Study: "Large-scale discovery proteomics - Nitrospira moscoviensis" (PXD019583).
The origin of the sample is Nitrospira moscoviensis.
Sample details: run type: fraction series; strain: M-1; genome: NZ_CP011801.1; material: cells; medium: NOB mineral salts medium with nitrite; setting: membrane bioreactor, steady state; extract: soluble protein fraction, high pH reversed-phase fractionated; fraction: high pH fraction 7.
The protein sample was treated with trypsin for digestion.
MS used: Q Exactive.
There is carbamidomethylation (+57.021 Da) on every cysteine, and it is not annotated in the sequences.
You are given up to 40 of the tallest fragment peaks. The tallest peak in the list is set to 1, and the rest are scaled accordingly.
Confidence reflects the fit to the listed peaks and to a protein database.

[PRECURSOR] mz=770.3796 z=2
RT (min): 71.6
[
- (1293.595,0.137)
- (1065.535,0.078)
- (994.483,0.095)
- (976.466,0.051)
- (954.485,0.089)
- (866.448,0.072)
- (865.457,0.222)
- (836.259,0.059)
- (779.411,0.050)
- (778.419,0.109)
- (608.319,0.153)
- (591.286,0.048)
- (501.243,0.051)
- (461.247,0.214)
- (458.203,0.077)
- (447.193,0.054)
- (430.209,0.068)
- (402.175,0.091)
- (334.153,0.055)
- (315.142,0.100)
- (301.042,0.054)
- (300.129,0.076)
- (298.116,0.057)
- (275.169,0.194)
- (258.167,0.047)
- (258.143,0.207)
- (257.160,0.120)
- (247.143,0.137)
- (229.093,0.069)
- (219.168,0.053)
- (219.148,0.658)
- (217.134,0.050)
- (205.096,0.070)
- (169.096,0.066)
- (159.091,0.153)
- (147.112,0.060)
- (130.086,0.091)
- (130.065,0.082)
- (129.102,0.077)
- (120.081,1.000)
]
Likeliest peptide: VFGGNAESGLFWQK
P(correct): 99%
Elemental formula: C72H102N18O20
Calculated mass: 1538.7518 Da
Mass error: -4.6 ppm
Bonds covered: 9 of 13
Source protein: Uncharacterized protein (NITMOv2_4475, A0A0K2GIZ3)
Residues: 65-78
Species: Nitrospira moscoviensis
Neutral mass: 1538.745 Da
Residues whose order the peaks leave open: V1-F2, G3-N5, G9-L10
Labelled peaks: [(147.112, "y1"), (275.169, "y2"), (461.247, "y3"), (608.319, "y4"), (778.419, "y6"), (865.457, "y7"), (994.483, "y8"), (1065.535, "y9"), (247.143, "b2"), (129.102, "y1-H2O"), (130.086, "y1-NH3"), (257.160, "y2-H2O"), (258.143, "y2-NH3"), (591.286, "y4-NH3"), (458.203, "b5-NH3"), (219.148, "a2"), (205.096, "internal-FG"), (229.093, "internal-GGN"), (300.129, "internal-GGNA"), (315.142, "internal-WQ"), (334.153, "internal-FW"), (120.081, "imm F"), (159.091, "imm W")]